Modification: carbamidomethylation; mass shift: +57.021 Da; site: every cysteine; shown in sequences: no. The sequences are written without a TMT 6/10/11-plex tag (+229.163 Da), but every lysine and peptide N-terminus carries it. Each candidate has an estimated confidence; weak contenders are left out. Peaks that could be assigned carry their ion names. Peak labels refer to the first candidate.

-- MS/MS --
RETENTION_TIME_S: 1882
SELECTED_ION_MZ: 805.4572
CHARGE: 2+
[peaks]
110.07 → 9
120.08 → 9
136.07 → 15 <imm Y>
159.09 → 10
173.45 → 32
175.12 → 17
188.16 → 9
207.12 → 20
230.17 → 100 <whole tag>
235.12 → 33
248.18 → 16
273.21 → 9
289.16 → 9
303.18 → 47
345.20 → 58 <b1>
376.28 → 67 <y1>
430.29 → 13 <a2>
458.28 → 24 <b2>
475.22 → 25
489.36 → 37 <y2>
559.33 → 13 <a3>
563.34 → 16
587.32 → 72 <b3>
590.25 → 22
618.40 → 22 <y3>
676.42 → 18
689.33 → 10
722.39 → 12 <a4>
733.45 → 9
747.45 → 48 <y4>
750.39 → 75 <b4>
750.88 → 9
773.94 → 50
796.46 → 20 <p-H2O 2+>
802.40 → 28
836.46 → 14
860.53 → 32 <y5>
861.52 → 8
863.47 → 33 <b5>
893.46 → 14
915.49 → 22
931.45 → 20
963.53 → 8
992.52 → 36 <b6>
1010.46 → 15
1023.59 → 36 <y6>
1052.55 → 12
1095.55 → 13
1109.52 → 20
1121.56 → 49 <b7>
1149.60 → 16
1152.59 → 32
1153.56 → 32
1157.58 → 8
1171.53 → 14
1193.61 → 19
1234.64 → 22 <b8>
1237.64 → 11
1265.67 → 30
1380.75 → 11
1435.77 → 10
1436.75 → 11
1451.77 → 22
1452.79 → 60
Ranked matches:
1. DLEYIEELK 0.99
Molecular formula: C68[13C]8H122N12[15N]2O23; Mass error: -1.1 ppm; Source protein: L-galactono-1,4-lactone dehydrogenase, mitochondrial (GLDH, Q9SU56); Protein positions: 463-471; Stretches of unproven order: none

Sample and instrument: The material is from Arabidopsis thaliana. Quantitative proteomics of Arabidopsis thaliana seedlings comparing the gr1 mutant with wild type. Samples were TMT 6-plex labelled, pooled and fractionated by high pH reverse-phase HPLC, so each run is one fraction of the mixed sample. Proteins were subjected to digestion with trypsin. MS instrument: Q Exactive | fragmentation: HCD.